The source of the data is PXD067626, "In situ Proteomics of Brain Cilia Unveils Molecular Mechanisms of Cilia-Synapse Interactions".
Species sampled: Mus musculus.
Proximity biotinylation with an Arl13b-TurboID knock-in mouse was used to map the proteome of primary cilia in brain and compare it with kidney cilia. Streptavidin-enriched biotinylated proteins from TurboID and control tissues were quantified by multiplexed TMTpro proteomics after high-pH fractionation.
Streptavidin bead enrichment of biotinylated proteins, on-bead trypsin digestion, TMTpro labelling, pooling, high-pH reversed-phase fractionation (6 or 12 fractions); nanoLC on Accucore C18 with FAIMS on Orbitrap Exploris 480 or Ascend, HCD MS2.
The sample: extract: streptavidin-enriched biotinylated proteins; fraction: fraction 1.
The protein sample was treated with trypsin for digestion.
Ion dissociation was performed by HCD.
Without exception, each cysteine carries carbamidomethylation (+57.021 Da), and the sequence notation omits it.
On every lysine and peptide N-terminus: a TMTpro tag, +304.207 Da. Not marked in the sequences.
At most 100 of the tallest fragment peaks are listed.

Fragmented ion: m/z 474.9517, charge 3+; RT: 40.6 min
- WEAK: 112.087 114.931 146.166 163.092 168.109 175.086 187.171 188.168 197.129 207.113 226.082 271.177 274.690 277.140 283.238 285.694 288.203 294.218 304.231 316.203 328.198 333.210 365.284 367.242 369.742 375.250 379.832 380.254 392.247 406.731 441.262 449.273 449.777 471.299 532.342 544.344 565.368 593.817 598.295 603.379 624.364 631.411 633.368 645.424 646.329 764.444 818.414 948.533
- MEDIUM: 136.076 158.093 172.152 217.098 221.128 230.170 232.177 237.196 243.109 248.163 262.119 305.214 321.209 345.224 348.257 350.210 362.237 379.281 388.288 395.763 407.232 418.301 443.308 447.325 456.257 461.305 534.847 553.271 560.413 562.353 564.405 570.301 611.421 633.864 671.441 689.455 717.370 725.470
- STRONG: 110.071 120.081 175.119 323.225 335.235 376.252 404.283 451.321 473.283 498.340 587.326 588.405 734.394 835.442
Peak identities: 175.119: y1 +R, 288.203: y2 +L, 345.224: y3 +G, 473.283: y4 +Q, 587.326: y5 +N, 734.394: y6 +F, 835.442: y7 +T, 948.533: y8 +I, 376.252: b1 +A, 588.405: b3 +VI, 689.455: b4 +T, 158.093: y1-NH3, 271.177: y2-NH3, 328.198: y3-NH3, 456.257: y4-NH3, 570.301: y5-NH3, 717.370: y6-NH3, 818.414: y7-NH3, 671.441: b4-H2O, 348.257: a1, 447.325: a2, 560.413: a3, 243.109: internal NQ, 262.119: internal FN, 112.087: immonium R-NH3, 120.081: immonium F, 305.214: cleaved tag
Possible identities:
1. AVITFNQGLR: 99%
Modified residues: only the fixed ones
Chemical formula: C58[13C]7H108N16[15N]2O17
Calculated mass: 1421.8315 Da
Matched intensity: 49%
Bond coverage: 9 of 9
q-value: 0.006
Species: Mus musculus
Observed mass: 1421.833 Da